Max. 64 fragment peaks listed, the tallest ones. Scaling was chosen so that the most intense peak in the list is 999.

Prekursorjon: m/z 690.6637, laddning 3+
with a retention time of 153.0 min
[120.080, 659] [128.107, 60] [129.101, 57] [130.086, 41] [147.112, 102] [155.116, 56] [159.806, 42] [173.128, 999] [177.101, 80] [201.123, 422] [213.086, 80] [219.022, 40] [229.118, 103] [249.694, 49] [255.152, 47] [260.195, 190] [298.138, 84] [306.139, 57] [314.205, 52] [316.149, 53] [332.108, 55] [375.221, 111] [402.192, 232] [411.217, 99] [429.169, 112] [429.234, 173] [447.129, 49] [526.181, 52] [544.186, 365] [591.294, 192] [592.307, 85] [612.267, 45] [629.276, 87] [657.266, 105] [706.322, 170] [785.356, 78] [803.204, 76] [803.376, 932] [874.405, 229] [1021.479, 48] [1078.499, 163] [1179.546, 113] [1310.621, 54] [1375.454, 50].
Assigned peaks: 147.11: y1 +K | 260.20: y2 +L | 375.22: y3 +D | 591.29: y5 +TD | 706.32: y6 +D | 803.38: y7 +P | 402.19: y7++ | 874.41: y8 +A | 1021.48: y9 +F | 1078.50: y10 +G | 1179.55: y11 +T | 201.12: b2 +SI | 314.21: b3 +L | 429.23: b4 +D | 129.10: y1-H2O | 130.09: y1-NH3 | 785.36: y7-H2O | 411.22: b4-H2O | 173.13: a2 | 213.09: PD internal | 229.12: LD internal | 298.14: DIS-H2O internal | 316.15: DIS internal | 332.11: DTD internal | 544.19: PDTDD internal | 657.27: PDTDDL internal | 120.08: F immonium
Interpretation: SILDISMMTGFAPDTDDLK
Confidence: confident
Alternatives: none close
Modified residues: none
Chemical formula: C89H144N20O32S2
Calculated mass: 2068.9697 Da
Mass error: -0.2 ppm
Matched intensity: 85%
Bond coverage: 13 of 18
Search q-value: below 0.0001
Source protein: Complement C3 (C3, P01024)
Location: 1401-1419
Protein's organism: Homo sapiens
Cleavage: one end was not made by the enzyme
Order not fixed by the main ion series: S1-I2, I5-M8, T15-D16

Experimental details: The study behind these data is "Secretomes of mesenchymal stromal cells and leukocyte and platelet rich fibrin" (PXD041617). The sample comes from Homo sapiens. The study compares the secreted proteome of human bone marrow mesenchymal stromal cells with that of leukocyte- and platelet-rich fibrin, an established growth-factor therapy, in the context of wound healing and regeneration. Conditioned media from three donors per group were analysed by label-free quantitative proteomics, with an additional pooled sample per group. Recorded for this sample: material: L-PRF conditioned medium; extract: conditioned medium, 3 kDa ultrafiltration. The digest was prepared with trypsin. Instrument: LTQ Orbitrap Elite, HCD.